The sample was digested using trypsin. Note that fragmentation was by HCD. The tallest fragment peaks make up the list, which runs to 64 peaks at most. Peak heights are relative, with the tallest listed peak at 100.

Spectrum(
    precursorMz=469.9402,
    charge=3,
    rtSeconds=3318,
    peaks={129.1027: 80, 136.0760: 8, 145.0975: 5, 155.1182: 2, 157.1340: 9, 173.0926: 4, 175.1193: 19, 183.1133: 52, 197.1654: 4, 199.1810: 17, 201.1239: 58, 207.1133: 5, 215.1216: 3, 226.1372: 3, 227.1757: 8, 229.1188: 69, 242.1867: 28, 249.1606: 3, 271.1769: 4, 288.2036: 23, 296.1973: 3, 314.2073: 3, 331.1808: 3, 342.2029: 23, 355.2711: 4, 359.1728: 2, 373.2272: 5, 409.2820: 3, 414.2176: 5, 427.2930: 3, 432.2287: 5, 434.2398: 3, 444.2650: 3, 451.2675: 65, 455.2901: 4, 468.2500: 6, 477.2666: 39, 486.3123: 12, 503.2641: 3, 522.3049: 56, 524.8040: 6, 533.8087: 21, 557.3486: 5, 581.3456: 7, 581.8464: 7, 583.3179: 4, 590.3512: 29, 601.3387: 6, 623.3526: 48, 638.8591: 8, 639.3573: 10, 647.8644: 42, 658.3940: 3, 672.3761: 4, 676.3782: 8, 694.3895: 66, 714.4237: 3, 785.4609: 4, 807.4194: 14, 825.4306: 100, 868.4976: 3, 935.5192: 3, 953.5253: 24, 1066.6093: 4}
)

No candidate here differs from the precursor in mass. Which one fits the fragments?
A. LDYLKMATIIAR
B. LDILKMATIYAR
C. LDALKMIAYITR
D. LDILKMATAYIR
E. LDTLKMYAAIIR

Chosen: D (LDILKMATAYIR). b and y ions with a match: 4 for A, 16 for B, 8 for C, 19 for D and 5 for E.

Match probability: 0.99
Peak annotations: 136.0760: immonium Y, 145.0975: int. AT-CO, 173.0926: int. AT, 175.1193: y1, 199.1810: int. IL-CO, 201.1239: a2, 226.1372: y3^2+, 227.1757: int. IL, 229.1188: b2, 242.1867: int. LK, 271.1769: y2-NH3, 288.2036: y2, 314.2073: a3, 331.1808: int. KMA, 342.2029: b3, 355.2711: int. ILK, 373.2272: int. LKM, 427.2930: a4, 432.2287: int. KMAT, 434.2398: y3-NH3, 444.2650: int. LKMA, 451.2675: y3, 455.2901: b4, 477.2666: y8^2+, 486.3123: int. ILKM, 522.3049: y4, 524.8040: y9-H2O^2+, 533.8087: y9^2+, 581.3456: y10-H2O^2+, 581.8464: y10-H2O^2+ isotope, 590.3512: y10^2+, 623.3526: y5, 638.8591: y11-H2O^2+, 639.3573: y11-NH3^2+, 647.8644: y11^2+, 676.3782: y6-H2O, 694.3895: y6, 714.4237: b6, 785.4609: b7, 807.4194: y7-H2O, 825.4306: y7, 868.4976: b8-H2O, 935.5192: y8-H2O, 953.5253: y8, 1066.6093: y9